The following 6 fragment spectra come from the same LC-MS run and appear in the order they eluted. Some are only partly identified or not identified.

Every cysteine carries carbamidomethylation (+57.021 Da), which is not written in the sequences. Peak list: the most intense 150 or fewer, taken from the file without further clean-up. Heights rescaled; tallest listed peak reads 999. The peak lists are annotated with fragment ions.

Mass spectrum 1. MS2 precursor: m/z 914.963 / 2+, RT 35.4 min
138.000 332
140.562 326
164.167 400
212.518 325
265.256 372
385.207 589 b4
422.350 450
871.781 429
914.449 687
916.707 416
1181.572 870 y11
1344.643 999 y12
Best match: ALAEVYGSSDGQEKFVK at M+1
Confidence: 0.60
Precursor neutral mass: 1827.911 Da (M+1 peak)

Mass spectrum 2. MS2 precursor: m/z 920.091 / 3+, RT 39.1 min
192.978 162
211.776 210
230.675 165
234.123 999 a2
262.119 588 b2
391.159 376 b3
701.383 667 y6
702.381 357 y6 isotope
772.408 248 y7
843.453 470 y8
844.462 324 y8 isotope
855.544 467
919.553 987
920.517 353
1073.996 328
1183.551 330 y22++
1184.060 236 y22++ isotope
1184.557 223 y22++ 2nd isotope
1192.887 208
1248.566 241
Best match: NFEGYSEESEEQDKAAVAAPTQEVK at M+2
Confidence: 0.55
Other contenders: NFEGYSEESEEQ[Deamidated]DKAAVAAPTQEVK at M+1 - 0.05
Precursor neutral mass: 2757.251 Da (M+2 peak)

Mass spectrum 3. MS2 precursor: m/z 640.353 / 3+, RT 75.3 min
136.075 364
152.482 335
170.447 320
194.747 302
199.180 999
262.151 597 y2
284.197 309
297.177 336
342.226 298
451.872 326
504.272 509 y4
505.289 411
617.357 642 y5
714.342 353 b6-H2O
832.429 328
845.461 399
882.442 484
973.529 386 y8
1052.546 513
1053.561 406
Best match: LDDKLM[Oxidation]LVEVQLLESR at M+2
Confidence: 0.85
Molecular formula: C83H145N21O28S
Share of listed intensity explained: 29%
Precursor neutral mass: 1918.037 Da (M+2 peak)

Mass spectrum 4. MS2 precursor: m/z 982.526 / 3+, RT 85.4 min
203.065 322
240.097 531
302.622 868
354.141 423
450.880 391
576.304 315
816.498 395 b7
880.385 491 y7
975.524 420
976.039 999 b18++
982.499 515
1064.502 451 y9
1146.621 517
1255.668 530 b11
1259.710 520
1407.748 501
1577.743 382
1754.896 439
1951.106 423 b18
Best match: AYKLQVLPDNIPVLSVEALTTMGWER at M+2
Confidence: 0.60
Precursor neutral mass: 2944.556 Da (M+2 peak)

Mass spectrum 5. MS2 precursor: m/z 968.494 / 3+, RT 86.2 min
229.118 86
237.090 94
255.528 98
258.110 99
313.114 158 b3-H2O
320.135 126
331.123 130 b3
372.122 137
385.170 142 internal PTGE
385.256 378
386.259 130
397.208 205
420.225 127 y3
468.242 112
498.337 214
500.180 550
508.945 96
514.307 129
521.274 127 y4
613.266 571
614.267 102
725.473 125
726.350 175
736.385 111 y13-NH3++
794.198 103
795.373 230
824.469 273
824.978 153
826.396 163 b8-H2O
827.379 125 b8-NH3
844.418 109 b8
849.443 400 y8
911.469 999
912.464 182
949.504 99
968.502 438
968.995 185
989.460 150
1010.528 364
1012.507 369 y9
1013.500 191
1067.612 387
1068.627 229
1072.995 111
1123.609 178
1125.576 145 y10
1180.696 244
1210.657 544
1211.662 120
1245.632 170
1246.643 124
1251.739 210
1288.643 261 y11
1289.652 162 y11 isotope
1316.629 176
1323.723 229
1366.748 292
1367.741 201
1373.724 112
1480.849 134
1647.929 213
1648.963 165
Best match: DNTVEATLPTGESVTVYLYGATVTSWK at M+1
Confidence: 0.90
Molecular formula: C130H200N30O45
Share of listed intensity explained: 19%
Precursor neutral mass: 2902.460 Da (M+1 peak)

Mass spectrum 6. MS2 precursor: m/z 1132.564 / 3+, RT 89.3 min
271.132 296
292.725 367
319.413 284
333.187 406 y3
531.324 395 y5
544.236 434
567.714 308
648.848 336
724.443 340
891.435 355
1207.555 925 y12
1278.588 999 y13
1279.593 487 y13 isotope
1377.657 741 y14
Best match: IQLGAQIDGFGTIVCDMVVVADSNSSADVVTGR at M+1
Confidence: 0.60
Precursor neutral mass: 3394.670 Da (M+1 peak)

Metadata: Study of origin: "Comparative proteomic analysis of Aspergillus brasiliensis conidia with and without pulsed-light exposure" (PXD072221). organism=Aspergillus brasiliensis CBS 101740. Conditions of this sample: strain: CBS 101740; material: conidia; treatment: untreated control; dose: 0 J/cm2. Protease used: trypsin. Instrument = Q Exactive HF.